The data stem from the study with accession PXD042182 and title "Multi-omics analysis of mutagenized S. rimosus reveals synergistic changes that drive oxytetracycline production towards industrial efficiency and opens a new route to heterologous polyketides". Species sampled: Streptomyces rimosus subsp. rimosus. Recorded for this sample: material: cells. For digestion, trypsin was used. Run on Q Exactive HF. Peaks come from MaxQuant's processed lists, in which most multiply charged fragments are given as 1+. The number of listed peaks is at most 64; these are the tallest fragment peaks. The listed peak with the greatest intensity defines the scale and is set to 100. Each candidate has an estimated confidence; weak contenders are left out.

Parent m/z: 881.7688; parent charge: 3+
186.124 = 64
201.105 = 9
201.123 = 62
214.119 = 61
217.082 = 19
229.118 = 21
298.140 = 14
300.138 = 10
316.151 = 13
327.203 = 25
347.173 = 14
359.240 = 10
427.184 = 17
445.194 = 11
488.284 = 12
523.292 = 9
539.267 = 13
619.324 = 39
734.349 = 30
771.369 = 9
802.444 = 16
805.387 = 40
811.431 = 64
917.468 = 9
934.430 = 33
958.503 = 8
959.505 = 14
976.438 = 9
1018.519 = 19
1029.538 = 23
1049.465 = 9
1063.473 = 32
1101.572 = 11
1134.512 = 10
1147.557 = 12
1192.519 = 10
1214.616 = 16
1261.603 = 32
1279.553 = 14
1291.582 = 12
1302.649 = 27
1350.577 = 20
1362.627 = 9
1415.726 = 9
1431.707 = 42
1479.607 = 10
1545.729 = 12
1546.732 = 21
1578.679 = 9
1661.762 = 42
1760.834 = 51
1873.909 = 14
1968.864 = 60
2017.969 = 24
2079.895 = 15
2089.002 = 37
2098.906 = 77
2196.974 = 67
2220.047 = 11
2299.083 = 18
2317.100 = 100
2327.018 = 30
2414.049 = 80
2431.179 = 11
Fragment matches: 802.444 y6, 917.468 y7, 1018.519 y8, 1147.557 y9, 1261.603 y10, 1431.707 y12, 1546.732 y13, 1661.762 y14, 1760.834 y15, 1873.909 y16, 2017.969 y18, 2089.002 y19, 2220.047 y20, 2317.100 y21, 214.119 b2, 327.203 b3, 2299.083 y21-H2O, 186.124 a2, 300.138 int PMA
Interpretation: NVLPMAGSIVDDGLNETDEEQKLR
Match probability: 0.99
Other contenders: none
Formula: C110H183N31O42S; Calculated mass: 2642.2858 Da; Error: -0.4 ppm; Share of listed intensity explained: 37%; Protein's organism: Streptomyces rimosus; Termini: one end was not made by the enzyme